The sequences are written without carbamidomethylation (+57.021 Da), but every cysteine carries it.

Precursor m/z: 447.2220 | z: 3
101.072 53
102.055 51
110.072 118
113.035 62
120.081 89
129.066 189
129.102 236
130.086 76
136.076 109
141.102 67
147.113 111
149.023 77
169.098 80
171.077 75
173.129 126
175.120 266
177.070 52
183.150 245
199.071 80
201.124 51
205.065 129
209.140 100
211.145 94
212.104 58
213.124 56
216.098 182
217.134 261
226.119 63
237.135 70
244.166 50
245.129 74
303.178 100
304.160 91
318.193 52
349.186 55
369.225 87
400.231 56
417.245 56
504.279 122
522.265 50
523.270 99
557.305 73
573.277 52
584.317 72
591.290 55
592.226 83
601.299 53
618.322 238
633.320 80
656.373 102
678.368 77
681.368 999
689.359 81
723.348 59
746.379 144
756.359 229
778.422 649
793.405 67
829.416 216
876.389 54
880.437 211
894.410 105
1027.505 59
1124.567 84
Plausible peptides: {"TNPFSSSTNKEK": "90%"}
Molecular formula: C56H90N16O22
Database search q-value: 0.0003
Protein match: Protein SDA1 homolog (SDAD1, Q9NVU7)
Peak annotations:
y1 147.113
y7 793.405
y8 880.437
y9 1027.505
y10 1124.567
b2 216.098
y1-H2O 129.102
y1-NH3 130.086
b2-NH3 199.071
immonium E 102.055
immonium F 120.081

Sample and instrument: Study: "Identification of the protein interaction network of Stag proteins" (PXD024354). organism=Homo sapiens. The study maps chromatin-bound STAG1 (SA1) interaction partners in HCT116 cells with and without acute auxin-induced RAD21 (cohesin) degradation. SA1 immunoprecipitations from untreated, auxin-treated, control siRNA and SA1 siRNA cells, plus IgG mock pulldowns, were compared by label-free quantification in three biological replicates. For digestion, trypsin was used. Instrument for these spectra: Q Exactive. Where isotope peaks gave a fragment's charge, it was converted to its singly charged m/z.